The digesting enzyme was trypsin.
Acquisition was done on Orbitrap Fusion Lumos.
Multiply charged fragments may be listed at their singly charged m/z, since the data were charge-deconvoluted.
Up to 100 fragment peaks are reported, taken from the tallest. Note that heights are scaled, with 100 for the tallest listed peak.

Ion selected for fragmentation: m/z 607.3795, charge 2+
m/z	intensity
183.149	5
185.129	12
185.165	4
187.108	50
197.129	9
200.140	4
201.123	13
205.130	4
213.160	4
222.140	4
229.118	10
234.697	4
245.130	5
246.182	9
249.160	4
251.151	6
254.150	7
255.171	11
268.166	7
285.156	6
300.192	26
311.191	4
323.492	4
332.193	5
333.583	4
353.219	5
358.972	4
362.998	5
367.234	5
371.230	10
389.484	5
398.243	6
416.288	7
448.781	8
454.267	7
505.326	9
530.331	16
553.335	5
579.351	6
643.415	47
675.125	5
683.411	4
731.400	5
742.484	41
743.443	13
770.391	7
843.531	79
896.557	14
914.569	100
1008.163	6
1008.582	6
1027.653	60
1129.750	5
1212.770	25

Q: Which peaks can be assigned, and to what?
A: y2+ (246.182), y4+ (416.288), y5+ (530.331), y6+ (643.415), y7+ (742.484), y8+ (843.531), y9+ (914.569), y10+ (1027.653), b2+ (187.108), b3+ (300.192), b4+ (371.230), y9-H2O+ (896.557), y9-H2O++ (448.781), y10-H2O++ (505.326), b4-H2O+ (353.219), b5-H2O+ (454.267), b6-H2O+ (553.335), internal IA (185.129), internal VI-CO (185.165), internal TV (201.123), internal VI (213.160), internal LNG (285.156), internal LNGL (398.243)

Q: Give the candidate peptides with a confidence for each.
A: SVIATVLNGLVK
Confidence: 0.99
Lower-ranked matches: none found

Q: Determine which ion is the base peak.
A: The annotation at m/z 914.569 is y9+, which stands for the last 9 residues (ATVLNGLVK), charge 1+.

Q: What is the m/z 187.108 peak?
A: Ion: b2+. m/z: 187.108. Corresponds to the first 2 residues (SV), charge 1+.